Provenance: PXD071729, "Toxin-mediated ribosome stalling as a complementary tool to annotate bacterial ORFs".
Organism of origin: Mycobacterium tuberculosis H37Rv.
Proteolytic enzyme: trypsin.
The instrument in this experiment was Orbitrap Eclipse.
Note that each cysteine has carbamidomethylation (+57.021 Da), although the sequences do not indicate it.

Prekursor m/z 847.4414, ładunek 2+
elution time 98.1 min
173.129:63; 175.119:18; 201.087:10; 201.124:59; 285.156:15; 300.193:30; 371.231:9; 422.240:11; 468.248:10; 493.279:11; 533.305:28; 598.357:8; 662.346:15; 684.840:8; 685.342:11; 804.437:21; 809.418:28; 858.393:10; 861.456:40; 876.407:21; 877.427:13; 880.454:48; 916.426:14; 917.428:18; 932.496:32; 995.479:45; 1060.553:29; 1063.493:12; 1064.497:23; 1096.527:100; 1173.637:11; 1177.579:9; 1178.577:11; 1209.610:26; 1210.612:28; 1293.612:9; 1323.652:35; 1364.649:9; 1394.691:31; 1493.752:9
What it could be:
1) TVVANLTDAFEGSTIR (99%)
Modified residues: none | Elemental formula: C73H120N20O26 | Calculated mass: 1692.8683 Da | Intensity explained: 64% | Backbone bonds with an ion: 11 of 15 | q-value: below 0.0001 | Neutral mass: 1692.868 Da | Order not shown by the fragments: T1-V2, G12-I15
Matched peaks:
173.129:63 (a2); 175.119:18 (y1); 201.087:10 (none); 201.124:59 (b2); 285.156:15 (int. VAN); 300.193:30 (b3); 371.231:9 (b4); 422.240:11 (none); 468.248:10 (b5-NH3); 493.279:11 (none); 533.305:28 (y5); 598.357:8 (b6); 662.346:15 (y6); 684.840:8 (none); 685.342:11 (none); 804.437:21 (none); 809.418:28 (y7); 858.393:10 (none); 861.456:40 (none); 876.407:21 (none); 877.427:13 (none); 880.454:48 (y8); 916.426:14 (none); 917.428:18 (none); 932.496:32 (none); 995.479:45 (y9); 1060.553:29 (none); 1063.493:12 (none); 1064.497:23 (none); 1096.527:100 (y10); 1173.637:11 (none); 1177.579:9 (none); 1178.577:11 (none); 1209.610:26 (y11); 1210.612:28 (y11 iso1); 1293.612:9 (none); 1323.652:35 (y12); 1364.649:9 (none); 1394.691:31 (y13); 1493.752:9 (y14)
Likely co-fragmented peptide: GFHVNYSAPPLNAIQAGPSVQFAR, 3+, precursor 847.77. Ions: y7 (804.437), y8 (861.456), b8 (876.407), y9 (932.496), y10 (1060.553), y11 (1173.637)